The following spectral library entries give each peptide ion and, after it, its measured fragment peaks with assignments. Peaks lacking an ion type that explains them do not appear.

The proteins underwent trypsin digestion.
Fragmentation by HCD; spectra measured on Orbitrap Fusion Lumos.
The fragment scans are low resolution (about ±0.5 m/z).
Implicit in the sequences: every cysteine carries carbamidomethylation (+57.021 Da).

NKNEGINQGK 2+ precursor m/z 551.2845
204.09 10 y2
225.21 9 b2-H2O
226.16 24 b2-NH3
243.13 20 b2
315.16 7 y3-NH3
332.24 10 y3
340.27 7 b3-NH3
357.23 9 b3
429.25 10 y4-NH3
446.28 37 y4
447.38 8 y4 isotope
469.27 6 b4-NH3
494.46 47 y9(2+)
525.41 8 b5-H2O
542.17 18 parent-H2O(2+)
616.38 34 y6
617.37 12 y6 isotope
639.33 5 b6-NH3
656.37 10 b6
727.37 5 y7-H2O
745.46 33 y7
746.42 13 y7 isotope
859.49 100 y8
860.47 45 y8 isotope
898.52 6 b8
Assignment confidence: 0.99

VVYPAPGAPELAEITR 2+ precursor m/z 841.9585
171.11 10 a2
199.09 20 b2
258.17 6 y2-H2O
362.13 8 b3
389.32 11 y3
502.38 6 a5
577.44 100 y11(2+)
589.53 9 y5
612.82 10 y12(2+)
661.41 12 y13(2+)
702.50 7 y6
742.98 23 y14(2+)
928.62 50 y8
929.51 20 y8 isotope
999.54 10 y9
1056.58 27 y10
1057.54 8 y10 isotope
1153.61 97 y11
1154.61 35 y11 isotope
1224.71 12 y12
1225.71 8 y12 isotope
1276.72 7 b13-H2O
1321.82 44 y13
1322.73 32 y13 isotope
Assignment confidence: 0.99

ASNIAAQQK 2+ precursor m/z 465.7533
159.01 10 b2
257.25 10 y2-H2O
258.17 12 y2-NH3
273.16 23 b3
275.19 14 y2
368.20 7 b4-H2O
385.26 9 y3-H2O
386.30 18 b4
387.27 5 b4 isotope
403.25 8 y3
439.37 6 b5-H2O
474.32 35 y4
475.33 10 y4 isotope
545.35 100 y5
546.32 34 y5 isotope
658.43 23 y6
659.33 11 y6 isotope
755.46 7 y7-NH3
772.45 29 y7
773.48 11 y7 isotope
842.51 6 y8-NH3
859.53 5 y8
Assignment confidence: 0.99